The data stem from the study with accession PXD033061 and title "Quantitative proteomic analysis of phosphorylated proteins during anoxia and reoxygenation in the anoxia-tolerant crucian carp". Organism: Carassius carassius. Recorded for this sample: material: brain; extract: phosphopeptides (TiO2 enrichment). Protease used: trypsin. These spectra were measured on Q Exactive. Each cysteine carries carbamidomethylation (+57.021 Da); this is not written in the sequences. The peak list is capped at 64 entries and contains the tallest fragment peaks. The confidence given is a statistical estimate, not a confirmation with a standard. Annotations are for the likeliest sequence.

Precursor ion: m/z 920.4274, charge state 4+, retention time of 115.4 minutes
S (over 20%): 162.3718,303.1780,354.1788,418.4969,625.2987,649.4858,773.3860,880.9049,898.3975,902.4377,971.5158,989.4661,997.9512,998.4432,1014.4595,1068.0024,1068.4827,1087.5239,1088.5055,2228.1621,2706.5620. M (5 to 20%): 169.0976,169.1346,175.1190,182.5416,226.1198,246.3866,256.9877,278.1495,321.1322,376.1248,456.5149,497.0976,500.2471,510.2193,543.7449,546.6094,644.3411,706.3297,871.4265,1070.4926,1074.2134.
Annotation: {"175.1190": "y1", "303.1780": "y2", "500.2471": "b4", "644.3411": "y5", "773.3860": "y6", "902.4377": "y7", "997.9512": "b16^2", "998.4432": "y18-17^2", "1070.4926": "y9-17", "1087.5239": "y9", "1088.5055": "y19^2"}
Top candidate: DRLDKEWEALCSYQAEPAVCAVGQEEQNVQR, 90%
Modifications: only the fixed ones
Formula: C154H240N46O55S2
Error: -0.9 ppm
Matched intensity: 36%
Bond coverage: 9 of 30
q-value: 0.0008
Protein: LOW QUALITY PROTEIN: receptor-type tyrosine-protein phosphatase N2 (LOC113106141, A0AC58RKR6)
Residues: 757-787
Observed mass: 3677.680 Da